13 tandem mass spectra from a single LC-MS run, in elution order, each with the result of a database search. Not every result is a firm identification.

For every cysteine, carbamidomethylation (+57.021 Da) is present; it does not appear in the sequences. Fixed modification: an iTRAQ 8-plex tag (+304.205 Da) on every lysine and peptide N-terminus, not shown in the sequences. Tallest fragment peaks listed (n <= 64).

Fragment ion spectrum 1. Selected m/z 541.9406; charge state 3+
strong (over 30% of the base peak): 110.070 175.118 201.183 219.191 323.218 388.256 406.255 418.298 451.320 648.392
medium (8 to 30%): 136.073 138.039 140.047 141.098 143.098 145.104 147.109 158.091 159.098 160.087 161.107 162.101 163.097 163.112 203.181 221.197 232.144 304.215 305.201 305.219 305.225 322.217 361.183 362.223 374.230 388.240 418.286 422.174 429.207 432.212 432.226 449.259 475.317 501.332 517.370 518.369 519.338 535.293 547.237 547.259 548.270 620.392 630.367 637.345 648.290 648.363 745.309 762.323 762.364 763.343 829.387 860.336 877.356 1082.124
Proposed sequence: TIEVN[+0.9840]NTDAEGR, 90%; else TIEVNN[+0.9840]TDAEGR, 10%
Same sequence; the site is what is uncertain.
Chemical formula: C59[13C]7H110N19[15N]O27 | Theoretical neutral mass: 1622.8054 Da | Error: -3.4 ppm | Explained intensity: 27% | Order not fixed by the main ion series: none
Assignments (best match): 158.091 -> y1-NH3, 175.118 -> y1, 232.144 -> y2, 361.183 -> y3, 406.255 -> b1, 432.226 -> y4, 501.332 -> b2-H2O, 519.338 -> b2, 547.237 -> y5, 620.392 -> a3, 630.367 -> b3-H2O, 648.290 -> y6, 648.392 -> b3, 745.309 -> y7-NH3, 762.323 -> y7, 860.336 -> y8-NH3, 877.356 -> y8

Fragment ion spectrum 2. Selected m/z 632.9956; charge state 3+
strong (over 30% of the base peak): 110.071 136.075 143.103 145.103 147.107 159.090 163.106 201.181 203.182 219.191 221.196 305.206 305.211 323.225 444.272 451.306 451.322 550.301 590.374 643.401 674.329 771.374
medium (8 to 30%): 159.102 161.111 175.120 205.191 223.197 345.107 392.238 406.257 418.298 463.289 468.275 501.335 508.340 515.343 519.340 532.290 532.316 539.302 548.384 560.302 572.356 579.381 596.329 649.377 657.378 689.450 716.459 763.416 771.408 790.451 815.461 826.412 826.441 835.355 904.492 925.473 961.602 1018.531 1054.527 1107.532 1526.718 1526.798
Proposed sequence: SASVNN[+0.9840]DNFAQVAVR, 75%; else SASVNNDNFAQVAVR isolated at M+1, 5%
The 1 Da shift has two readings: isotope or deamidation.
Assignments (best match): 175.120 -> y1, 305.211 -> tag ion, 392.238 -> b1, 463.289 -> b2, 532.290 -> b3-H2O, 550.301 -> b3, 572.356 -> y5, 643.401 -> y6, 649.377 -> b4, 674.329 -> y12^2, 763.416 -> b5, 790.451 -> y7, 904.492 -> y8, 1107.532 -> b8

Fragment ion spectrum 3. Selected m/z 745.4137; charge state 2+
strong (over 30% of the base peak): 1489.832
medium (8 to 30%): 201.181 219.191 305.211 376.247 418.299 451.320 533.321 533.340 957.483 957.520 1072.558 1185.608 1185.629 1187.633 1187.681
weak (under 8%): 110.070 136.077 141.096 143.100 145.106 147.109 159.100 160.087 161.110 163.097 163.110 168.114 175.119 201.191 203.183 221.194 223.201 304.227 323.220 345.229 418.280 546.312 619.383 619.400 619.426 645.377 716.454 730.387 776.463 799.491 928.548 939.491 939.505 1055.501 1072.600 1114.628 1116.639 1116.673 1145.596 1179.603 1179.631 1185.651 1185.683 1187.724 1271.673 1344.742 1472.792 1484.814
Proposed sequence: LN[+0.9840]NLQQELGR, 98%
Chemical formula: C56[13C]7H108N19[15N]O21 | Theoretical neutral mass: 1488.8203 Da | Error: -5.0 ppm | Explained intensity: 35% | From protein: NADH:flavin oxidoreductase/NADH oxidase N-terminal domain-containing protein (Ahy_Scaffold9g108598, A0A444WMX5) | Order not fixed by the main ion series: N3-L4, Q5-E7, L8-G9
Assignments: 175.119 -> y1, 345.229 -> y3, 418.299 -> b1, 533.321 -> b2, 619.383 -> a3, 730.387 -> y6, 939.505 -> y8-H2O, 957.520 -> y8, 1055.501 -> y9-NH3, 1072.558 -> y9, 1145.596 -> b7, 1489.832 -> p

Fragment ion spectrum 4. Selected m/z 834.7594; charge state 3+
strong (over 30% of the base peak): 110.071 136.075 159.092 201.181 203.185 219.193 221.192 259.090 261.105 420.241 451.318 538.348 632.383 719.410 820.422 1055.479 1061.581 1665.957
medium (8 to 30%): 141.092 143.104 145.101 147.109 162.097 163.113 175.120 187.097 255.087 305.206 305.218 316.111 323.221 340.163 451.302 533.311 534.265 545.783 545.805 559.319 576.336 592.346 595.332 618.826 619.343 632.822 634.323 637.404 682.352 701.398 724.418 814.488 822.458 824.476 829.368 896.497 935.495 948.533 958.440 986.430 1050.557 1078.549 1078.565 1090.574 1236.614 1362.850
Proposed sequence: DLVSIDNVGDIPETSNTHNR isolated at M+2, 45%
Assignments: 110.071 -> imm. H, 175.120 -> y1, 420.241 -> b1, 632.383 -> b3, 719.410 -> b4, 814.488 -> b5-H2O, 958.440 -> y8, 1055.479 -> y9, 1061.581 -> b7

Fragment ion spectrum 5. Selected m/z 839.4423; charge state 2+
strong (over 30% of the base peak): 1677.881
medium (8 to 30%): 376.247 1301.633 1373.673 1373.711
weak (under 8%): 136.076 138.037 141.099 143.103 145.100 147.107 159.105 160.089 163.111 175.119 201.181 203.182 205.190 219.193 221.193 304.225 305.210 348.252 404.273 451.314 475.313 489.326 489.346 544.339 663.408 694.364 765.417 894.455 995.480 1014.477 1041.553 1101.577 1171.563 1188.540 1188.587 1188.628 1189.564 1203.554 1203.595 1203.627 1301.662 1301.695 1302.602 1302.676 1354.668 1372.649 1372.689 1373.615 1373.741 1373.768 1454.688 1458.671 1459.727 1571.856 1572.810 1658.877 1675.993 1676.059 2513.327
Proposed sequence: ALSSYNQSFSLR isolated at M+1, 45%
Assignments: 136.076 -> imm. Y, 175.119 -> y1, 348.252 -> a1, 376.247 -> b1, 489.326 -> b2, 663.408 -> b4, 1171.563 -> y10-NH3, 1188.587 -> y10, 1301.662 -> y11, 1302.676 -> b9, 1372.649 -> b10-NH3

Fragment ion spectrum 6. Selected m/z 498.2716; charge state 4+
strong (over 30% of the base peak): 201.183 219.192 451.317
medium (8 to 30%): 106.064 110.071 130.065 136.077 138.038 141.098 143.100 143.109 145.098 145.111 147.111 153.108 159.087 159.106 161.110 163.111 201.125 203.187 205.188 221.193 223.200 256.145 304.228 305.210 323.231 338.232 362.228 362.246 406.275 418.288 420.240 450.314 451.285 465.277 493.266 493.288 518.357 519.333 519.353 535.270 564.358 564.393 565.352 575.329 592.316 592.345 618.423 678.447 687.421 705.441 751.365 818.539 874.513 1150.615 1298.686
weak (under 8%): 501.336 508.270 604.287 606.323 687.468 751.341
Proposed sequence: N[+0.9840]DSELSTLSGVMK, 55%
Assignments: 305.210 -> tag ion, 420.240 -> b1, 451.317 -> y1, 535.270 -> b2, 604.287 -> b3-H2O, 751.341 -> b4

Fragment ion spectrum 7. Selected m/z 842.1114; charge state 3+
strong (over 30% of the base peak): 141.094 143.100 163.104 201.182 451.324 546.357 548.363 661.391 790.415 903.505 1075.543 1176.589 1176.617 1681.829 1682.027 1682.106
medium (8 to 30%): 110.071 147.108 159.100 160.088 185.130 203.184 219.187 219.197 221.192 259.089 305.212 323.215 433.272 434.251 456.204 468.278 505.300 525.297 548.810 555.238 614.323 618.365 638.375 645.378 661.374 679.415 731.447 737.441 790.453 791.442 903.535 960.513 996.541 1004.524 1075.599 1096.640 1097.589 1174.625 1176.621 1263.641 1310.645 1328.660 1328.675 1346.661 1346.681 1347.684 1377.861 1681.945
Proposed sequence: not identified

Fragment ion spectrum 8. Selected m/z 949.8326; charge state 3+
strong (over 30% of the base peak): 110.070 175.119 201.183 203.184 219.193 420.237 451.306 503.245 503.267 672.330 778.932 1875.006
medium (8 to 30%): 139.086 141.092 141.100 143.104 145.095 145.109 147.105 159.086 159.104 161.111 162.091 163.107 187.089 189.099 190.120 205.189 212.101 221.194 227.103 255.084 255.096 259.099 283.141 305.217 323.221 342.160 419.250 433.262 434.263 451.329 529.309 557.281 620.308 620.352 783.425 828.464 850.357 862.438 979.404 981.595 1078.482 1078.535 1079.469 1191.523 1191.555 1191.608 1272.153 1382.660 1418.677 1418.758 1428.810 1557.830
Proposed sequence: DHDKPVQQVIVEMTDGGVDR isolated at M+1, 99%
Chemical formula: C107[13C]14H200N34[15N]2O40S | Theoretical neutral mass: 2845.4854 Da | Explained intensity: 28% | Order not fixed by the main ion series: H2-D3, K4-Q7, M13-D15, G16-D19
Assignments: 110.070 -> imm. H, 175.119 -> y1, 420.237 -> b1, 503.267 -> y5, 529.309 -> a2, 672.330 -> b3, 778.932 -> b8^2, 828.464 -> b9^2, 850.357 -> y8, 979.404 -> y9, 1078.482 -> y10, 1191.555 -> y11, 1418.677 -> y13, 1428.810 -> b7

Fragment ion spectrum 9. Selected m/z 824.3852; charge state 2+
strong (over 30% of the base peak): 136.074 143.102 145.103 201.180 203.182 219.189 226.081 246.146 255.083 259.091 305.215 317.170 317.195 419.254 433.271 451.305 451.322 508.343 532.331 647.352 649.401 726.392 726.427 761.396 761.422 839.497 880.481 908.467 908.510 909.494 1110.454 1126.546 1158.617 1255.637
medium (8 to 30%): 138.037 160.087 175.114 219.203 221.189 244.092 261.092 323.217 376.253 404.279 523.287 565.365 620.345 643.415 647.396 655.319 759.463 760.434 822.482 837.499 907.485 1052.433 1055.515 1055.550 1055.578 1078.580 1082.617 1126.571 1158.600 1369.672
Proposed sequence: NIDNFFAENEM, 99%
Chemical formula: C65[13C]7H106N17[15N]O24S | Theoretical neutral mass: 1646.7553 Da | Error: +0.3 ppm | Explained intensity: 21% | From protein: Catalase (Ahy_A08g037744, A0A445BRP0) | Order not fixed by the main ion series: D3-N4, E10-M11
Assignments: 261.092 -> y2-H2O, 305.215 -> tag ion, 419.254 -> b1, 532.331 -> b2, 761.422 -> b4, 880.481 -> a5, 908.467 -> b5, 1055.550 -> b6, 1126.571 -> b7, 1255.637 -> b8, 1369.672 -> b9

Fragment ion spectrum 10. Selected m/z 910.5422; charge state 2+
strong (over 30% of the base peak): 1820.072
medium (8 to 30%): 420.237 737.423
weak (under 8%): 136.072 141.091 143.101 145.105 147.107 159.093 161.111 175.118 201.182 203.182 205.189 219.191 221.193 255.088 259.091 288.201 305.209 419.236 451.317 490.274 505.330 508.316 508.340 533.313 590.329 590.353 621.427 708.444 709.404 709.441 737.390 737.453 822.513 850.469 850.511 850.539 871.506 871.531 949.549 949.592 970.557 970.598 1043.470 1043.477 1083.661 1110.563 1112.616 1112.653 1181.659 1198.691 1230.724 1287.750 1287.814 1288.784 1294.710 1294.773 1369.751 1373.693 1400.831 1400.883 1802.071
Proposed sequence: DIGFIVYSIGK, 99%
Chemical formula: C72[13C]14H138N18[15N]2O22 | Theoretical neutral mass: 1819.0705 Da | Error: -0.4 ppm | Explained intensity: 68% | From protein: UDP-glucose 6-dehydrogenase (Ahy_A04g017558, A0A445DBF2) | Order not fixed by the main ion series: none
Assignments: 136.072 -> imm. Y, 305.209 -> tag ion, 420.237 -> b1, 451.317 -> y1, 505.330 -> a2, 508.340 -> y2, 533.313 -> b2, 590.353 -> b3, 621.427 -> y3, 708.444 -> y4, 737.423 -> b4, 850.511 -> b5, 871.531 -> y5, 949.549 -> b6, 970.598 -> y6, 1083.661 -> y7, 1112.616 -> b7, 1181.659 -> b8-H2O, 1230.724 -> y8, 1287.750 -> y9, 1294.710 -> b9-H2O, 1369.751 -> b10, 1400.831 -> y10, 1820.072 -> p

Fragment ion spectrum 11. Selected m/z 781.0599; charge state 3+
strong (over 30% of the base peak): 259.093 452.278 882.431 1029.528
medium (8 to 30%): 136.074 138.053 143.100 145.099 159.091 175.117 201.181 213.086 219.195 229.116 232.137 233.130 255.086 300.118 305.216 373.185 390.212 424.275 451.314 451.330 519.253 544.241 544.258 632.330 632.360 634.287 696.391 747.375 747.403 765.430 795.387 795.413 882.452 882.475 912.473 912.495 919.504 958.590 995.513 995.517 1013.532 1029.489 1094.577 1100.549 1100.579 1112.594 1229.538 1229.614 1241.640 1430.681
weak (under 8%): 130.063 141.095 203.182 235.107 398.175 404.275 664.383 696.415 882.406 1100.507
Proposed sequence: FPFSETVEAFSYLETNR, 99%
Chemical formula: C101[13C]7H157N24[15N]O33 | Theoretical neutral mass: 2340.1581 Da | Error: -0.1 ppm | Explained intensity: 43% | From protein: Enoyl reductase (ER) domain-containing protein (Ahy_A06g029967, A0A445CUR8) | Order not fixed by the main ion series: P2-F3, S4-E5, T15-N16
Assignments: 136.074 -> imm. Y, 175.117 -> y1, 229.116 -> int(VE), 235.107 -> int(FS), 373.185 -> y3-NH3, 390.212 -> y3, 452.278 -> b1, 519.253 -> y4, 632.330 -> y5, 696.391 -> b3, 765.430 -> b4-H2O, 795.387 -> y6, 882.431 -> y7, 912.473 -> b5, 995.513 -> b6-H2O, 1013.532 -> b6, 1029.489 -> y8, 1094.577 -> b7-H2O, 1100.549 -> y9, 1112.594 -> b7, 1241.640 -> b8

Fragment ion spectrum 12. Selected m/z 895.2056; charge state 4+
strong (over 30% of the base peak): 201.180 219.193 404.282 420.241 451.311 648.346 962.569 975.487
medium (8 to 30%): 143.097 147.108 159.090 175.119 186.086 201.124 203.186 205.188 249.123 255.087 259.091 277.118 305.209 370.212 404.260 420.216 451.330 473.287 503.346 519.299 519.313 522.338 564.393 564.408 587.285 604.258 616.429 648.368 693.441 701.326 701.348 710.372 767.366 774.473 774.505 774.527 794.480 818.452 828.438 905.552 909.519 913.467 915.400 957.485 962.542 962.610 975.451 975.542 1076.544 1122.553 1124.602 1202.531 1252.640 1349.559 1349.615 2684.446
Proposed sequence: DVEPTEFEESIGQALFDLENTN[+0.9840]TELK, 80%; else DVEPTEFEESIGQALFDLEN[+0.9840]TNTELK, 5%
Same sequence; the site is what is uncertain.
From protein: 40S ribosomal protein S7 (Ahy_A05g023014, A0A445D2N6)
Assignments (best match): 305.209 -> tag ion, 420.241 -> b1, 451.311 -> y1, 519.313 -> b2, 564.408 -> y2, 604.258 -> int(PTEFE), 648.346 -> b3, 693.441 -> y3, 794.480 -> y4, 828.438 -> b5-H2O, 909.519 -> y5, 957.485 -> b6-H2O, 975.487 -> b6, 1122.553 -> b7, 1124.602 -> y7

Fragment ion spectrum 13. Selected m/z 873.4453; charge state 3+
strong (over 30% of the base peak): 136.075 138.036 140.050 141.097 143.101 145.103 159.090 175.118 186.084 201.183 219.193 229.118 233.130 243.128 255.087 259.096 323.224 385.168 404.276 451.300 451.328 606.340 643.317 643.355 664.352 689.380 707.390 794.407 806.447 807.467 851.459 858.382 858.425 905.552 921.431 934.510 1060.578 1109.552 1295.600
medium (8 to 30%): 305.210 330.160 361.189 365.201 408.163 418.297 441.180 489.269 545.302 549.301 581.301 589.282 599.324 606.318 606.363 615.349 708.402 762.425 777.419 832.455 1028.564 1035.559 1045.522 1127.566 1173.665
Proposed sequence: EM[+15.9949]YNPATWMLEVSSIAAEVR isolated at M+1, 45%; else LSSDEESSTIVAPRREEHDR isolated at M+1, 20%
Different peptides fit this precursor.
Assignments (best match): 136.075 -> imm. Y, 159.090 -> imm. W, 175.118 -> y1, 545.302 -> y5, 581.301 -> b2, 832.455 -> y8, 858.382 -> b4, 1060.578 -> y10, 1173.665 -> y11, 1295.600 -> b8-H2O

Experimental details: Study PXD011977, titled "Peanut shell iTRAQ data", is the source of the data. Species of origin: Arachis hypogaea. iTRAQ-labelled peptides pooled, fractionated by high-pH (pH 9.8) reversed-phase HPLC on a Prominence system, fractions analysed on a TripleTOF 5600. Experimental condition: run type: fraction series; material: shell; extract: high-pH reversed-phase peptide fraction; itraq channels: mixed treatment conditions. Peptides were produced with trypsin as the protease. MS/MS acquired on TripleTOF 5600.